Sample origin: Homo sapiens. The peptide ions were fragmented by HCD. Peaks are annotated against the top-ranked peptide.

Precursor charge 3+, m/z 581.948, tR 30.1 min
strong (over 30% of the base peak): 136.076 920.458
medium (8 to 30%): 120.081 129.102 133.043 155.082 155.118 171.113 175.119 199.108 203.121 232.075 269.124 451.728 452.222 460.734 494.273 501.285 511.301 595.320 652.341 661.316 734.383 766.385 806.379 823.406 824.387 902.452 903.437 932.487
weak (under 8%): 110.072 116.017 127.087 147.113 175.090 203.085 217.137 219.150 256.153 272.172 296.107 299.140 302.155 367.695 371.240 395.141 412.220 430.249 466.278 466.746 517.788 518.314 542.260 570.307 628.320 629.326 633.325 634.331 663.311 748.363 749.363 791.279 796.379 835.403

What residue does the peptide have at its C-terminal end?
Arginine (R).

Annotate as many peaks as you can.
136.076 [Y immonium]; 920.458 [y9]; 661.316 [b6]; 824.387 [b7]; 460.734 [y9^2]; 823.406 [y8]; 652.341 [y6]; 494.273 [y4]; 766.385 [y7]; 133.043 [C(cam) immonium]; 501.285 [b5]; 175.119 [y1]; 269.124 [PGN internal]; 902.452 [y9-H2O]; 171.113 [VA internal]; 451.728 [y9-H2O^2]; 232.075 [AC(cam) internal]; 595.320 [y5]; 155.082 [PG internal]; 127.087 [PG-CO internal]; 796.379 [a7]; 749.363 [y7-NH3]; 430.249 [b4]; 634.331 [y6-H2O]; 175.090 [AM-CO internal]; 633.325 [a6]; 542.260 [y10^2]; 203.085 [AM internal]; 395.141 [AC(cam)Y internal]; 302.155 [AMV internal]

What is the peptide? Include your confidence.
1. KAMVAC(cam)YPGNGTGYVR | 0.99

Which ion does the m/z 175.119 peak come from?
The peak at m/z 175.119 belongs to y1, i.e. the last residue (R), charge 1+.

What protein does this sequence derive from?
Egl nine homolog 1 (EGLN1, Q9GZT9), residues 297 to 312 (other genes whose proteins hold it: 1).

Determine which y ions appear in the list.
y1, y4, y5, y6, y7, y8, y9 and y10.